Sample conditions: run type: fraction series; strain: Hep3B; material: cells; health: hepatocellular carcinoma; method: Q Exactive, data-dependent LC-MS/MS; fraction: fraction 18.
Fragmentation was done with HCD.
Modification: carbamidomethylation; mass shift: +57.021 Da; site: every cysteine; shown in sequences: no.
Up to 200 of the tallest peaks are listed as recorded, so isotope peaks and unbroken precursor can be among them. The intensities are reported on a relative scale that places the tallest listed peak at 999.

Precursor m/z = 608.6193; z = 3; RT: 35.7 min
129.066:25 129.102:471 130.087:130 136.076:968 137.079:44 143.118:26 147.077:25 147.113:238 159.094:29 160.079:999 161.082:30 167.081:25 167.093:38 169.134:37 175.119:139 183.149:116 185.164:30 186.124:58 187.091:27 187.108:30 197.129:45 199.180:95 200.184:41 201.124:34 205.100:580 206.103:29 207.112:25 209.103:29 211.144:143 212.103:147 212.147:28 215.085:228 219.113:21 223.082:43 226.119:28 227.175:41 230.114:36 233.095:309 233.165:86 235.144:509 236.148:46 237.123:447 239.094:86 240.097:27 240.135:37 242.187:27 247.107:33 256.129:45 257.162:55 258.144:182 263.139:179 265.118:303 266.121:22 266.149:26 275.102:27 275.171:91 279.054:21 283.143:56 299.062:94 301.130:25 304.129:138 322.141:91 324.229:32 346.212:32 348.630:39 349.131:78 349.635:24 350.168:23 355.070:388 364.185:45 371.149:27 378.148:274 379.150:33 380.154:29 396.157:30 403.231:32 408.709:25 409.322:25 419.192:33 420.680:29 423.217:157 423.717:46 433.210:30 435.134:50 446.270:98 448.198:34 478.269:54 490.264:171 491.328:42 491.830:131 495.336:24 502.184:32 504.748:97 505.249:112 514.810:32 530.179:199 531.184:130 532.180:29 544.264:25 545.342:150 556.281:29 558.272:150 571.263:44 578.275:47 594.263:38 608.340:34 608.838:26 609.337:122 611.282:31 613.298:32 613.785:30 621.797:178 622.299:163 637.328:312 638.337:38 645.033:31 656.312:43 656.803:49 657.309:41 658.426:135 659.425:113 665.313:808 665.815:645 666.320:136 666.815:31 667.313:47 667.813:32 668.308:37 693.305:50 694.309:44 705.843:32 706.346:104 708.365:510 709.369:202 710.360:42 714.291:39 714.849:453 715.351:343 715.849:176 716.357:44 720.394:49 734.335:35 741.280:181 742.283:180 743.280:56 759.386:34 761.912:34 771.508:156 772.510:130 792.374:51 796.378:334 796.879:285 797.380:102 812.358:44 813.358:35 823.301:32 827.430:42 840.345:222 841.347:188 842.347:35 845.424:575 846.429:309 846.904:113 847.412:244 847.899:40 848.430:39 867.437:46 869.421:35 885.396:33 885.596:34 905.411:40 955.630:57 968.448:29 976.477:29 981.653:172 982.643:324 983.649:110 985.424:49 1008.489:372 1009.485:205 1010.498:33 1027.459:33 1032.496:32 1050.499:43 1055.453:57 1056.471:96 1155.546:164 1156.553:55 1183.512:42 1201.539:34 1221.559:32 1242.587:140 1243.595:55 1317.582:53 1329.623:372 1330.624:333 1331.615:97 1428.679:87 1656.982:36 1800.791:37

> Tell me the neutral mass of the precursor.
The neutral mass is 1822.836 Da, from (m/z − 1.00728) × 3.

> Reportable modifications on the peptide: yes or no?
No, none.

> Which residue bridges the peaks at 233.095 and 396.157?
For a gap of 163.062, the match is tyrosine (Y), with residue mass 163.063.

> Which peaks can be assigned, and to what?
mz,ion
147.11,y1 +K
275.17,y2 +Q
346.21,y3 +A
403.23,y4 +G
490.26,y5 +S
637.33,y6 +F
708.37,y7 +A
845.42,y8 +H
423.22,y8++
1008.49,y9 +Y
504.75,y9++
1155.55,y10 +F
578.28,y10++
1242.59,y11 +S
621.80,y11++
1329.62,y12 +S
665.31,y12++
1428.68,y13 +V
714.85,y13++
796.38,y14++ +Y
846.90,y15++ +T
233.10,b2 +MT
396.16,b3 +Y
594.26,b10++
129.10,y1-H2O
130.09,y1-NH3
257.16,y2-H2O
258.14,y2-NH3
237.12,y5-NH3++
656.31,y12-H2O++
656.80,y12-NH3++
705.84,y13-H2O++
215.09,b2-H2O
378.15,b3-H2O
205.10,a2
129.07,internal GA
187.11,internal VS
209.10,internal HA
219.11,internal AF
235.14,internal YV-CO
247.11,internal TY-H2O
263.14,internal YV
265.12,internal TY
301.13,internal YH
304.13,internal SSF-H2O
322.14,internal SSF
350.17,internal YVS
364.19,internal TYV
448.20,internal FYH
136.08,imm. Y
137.08,imm. Y iso1
206.10,a2 iso1
236.15,internal YV-CO iso1
266.12,internal TY iso1
379.15,b3-H2O iso1
423.72,y8++ iso1
505.25,y9++ iso1
622.30,y11++ iso1
657.31,y12-NH3++ iso1
665.82,y12++ iso1
666.32,y12++ iso2
666.82,y12++ iso3
709.37,y7 iso1
715.35,y13++ iso1
715.85,y13++ iso2
716.36,y13++ iso3
796.88,y14++ iso1
797.38,y14++ iso2
846.43,y8 iso1
1009.49,y9 iso1
1156.55,y10 iso1
1243.60,y11 iso1
1330.62,y12 iso1

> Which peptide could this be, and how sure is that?
1. MTYVSSFYHAFSGAQK (confidence 0.99)